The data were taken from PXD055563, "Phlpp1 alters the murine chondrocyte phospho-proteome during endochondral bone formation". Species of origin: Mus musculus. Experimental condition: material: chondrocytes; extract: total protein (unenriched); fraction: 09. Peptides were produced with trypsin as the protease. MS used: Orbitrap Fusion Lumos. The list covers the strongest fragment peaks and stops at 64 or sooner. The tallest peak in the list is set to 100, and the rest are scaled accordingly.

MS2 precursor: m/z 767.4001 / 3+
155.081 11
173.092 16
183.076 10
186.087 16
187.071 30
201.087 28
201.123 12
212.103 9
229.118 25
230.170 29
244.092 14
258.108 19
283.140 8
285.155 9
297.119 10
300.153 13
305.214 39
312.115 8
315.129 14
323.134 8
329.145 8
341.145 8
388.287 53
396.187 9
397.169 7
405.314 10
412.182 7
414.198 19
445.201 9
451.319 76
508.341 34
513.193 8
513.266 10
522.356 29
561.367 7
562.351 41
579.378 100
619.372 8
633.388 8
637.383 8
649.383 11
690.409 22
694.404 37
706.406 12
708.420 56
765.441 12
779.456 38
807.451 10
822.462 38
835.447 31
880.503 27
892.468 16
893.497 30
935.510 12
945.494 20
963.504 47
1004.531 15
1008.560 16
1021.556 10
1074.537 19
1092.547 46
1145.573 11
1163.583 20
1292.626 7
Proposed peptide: K(tmtpro)ESGEGAEAEGATAEGAK(tmtpro), probability 99%
PTMs: a TMTpro tag on K1 and a TMTpro tag on K18 | Chemical formula: C83[13C]14H160N22[15N]4O37 | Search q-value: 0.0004 | Protein match: Myristoylated alanine-rich C-kinase substrate (Marcks, P26645) | Residues: 169-186 | Taxon: Mus musculus | Residues the ladder does not order: K1-E2, G11-A12
Marked peaks: AT-H2O internal at 155.081, AT internal at 173.092, AE-H2O internal at 183.076, GE internal at 187.071, AE internal at 201.087, GEG internal at 244.092, EGA internal at 258.108, tag ion at 305.214, GEGA internal at 315.129, GAEA internal at 329.145, a1 at 405.314, y1 at 451.319, y2 at 522.356, y3-H2O at 561.367, b2 at 562.351, y3 at 579.378, b3 at 649.383, y4-H2O at 690.409, b4 at 706.406, y4 at 708.420, y5 at 779.456, a5 at 807.451, b5 at 835.447, y6 at 880.503, b6 at 892.468, a7 at 935.510, b7-H2O at 945.494, b7 at 963.504, y8 at 1008.560, b8-H2O at 1074.537, b8 at 1092.547, b9-H2O at 1145.573, b9 at 1163.583, b10 at 1292.626